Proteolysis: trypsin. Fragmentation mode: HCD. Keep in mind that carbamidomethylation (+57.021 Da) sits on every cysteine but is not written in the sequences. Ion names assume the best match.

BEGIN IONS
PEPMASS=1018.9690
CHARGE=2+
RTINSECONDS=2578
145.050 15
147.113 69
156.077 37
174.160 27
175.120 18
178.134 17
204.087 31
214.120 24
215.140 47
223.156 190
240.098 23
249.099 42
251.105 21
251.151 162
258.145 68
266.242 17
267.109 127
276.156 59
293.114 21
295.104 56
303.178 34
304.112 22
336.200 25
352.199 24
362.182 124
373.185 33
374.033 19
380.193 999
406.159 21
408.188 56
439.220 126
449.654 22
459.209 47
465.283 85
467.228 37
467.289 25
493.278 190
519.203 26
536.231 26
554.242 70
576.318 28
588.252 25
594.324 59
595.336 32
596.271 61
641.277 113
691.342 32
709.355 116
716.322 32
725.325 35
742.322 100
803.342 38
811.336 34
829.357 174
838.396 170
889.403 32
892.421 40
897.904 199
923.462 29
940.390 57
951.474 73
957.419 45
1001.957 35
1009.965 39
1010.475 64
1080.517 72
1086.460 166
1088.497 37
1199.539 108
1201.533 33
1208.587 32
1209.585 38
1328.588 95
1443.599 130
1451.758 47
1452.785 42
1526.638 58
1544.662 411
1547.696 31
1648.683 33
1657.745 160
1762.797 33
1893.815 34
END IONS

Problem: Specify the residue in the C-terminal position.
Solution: That is lysine (K).

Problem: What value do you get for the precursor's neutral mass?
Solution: Evaluating 2 × (m/z − 1.00728) gives 2035.923 Da.

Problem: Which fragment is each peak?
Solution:
147.113 → y1
276.156 → y2
439.220 → y3
554.242 → y4
641.277 → y5
742.322 → y6
829.357 → y7
957.419 → y8
1086.460 → y9
1199.539 → y10
1328.588 → y11
1443.599 → y12
1544.662 → y13
1657.745 → y14
897.904 → y15++
380.193 → b3
493.278 → b4
594.324 → b5
709.355 → b6
838.396 → b7
951.474 → b8
1080.517 → b9
1208.587 → b10
258.145 → y2-H2O
536.231 → y4-H2O
811.336 → y7-H2O
940.390 → y8-NH3
1526.638 → y13-H2O
889.403 → y15-NH3++
362.182 → b3-H2O
576.318 → b5-H2O
691.342 → b6-H2O
215.140 → a2
352.199 → a3
465.283 → a4
1009.965 → p-H2O++
223.156 → internal HI-CO
249.099 → internal EH-H2O
251.151 → internal HI
267.109 → internal EH
293.114 → internal YE
304.112 → internal TSD
459.209 → internal ITDE
467.228 → internal HITD
1010.475 → p-H2O++ iso1
1209.585 → b10 iso1

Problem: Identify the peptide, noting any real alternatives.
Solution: IEHITDEIEQSTSDYEK - 0.99

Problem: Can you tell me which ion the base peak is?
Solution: The peak at m/z 380.193 is assigned to b3, which represents the first 3 residues (IEH), charge 1+.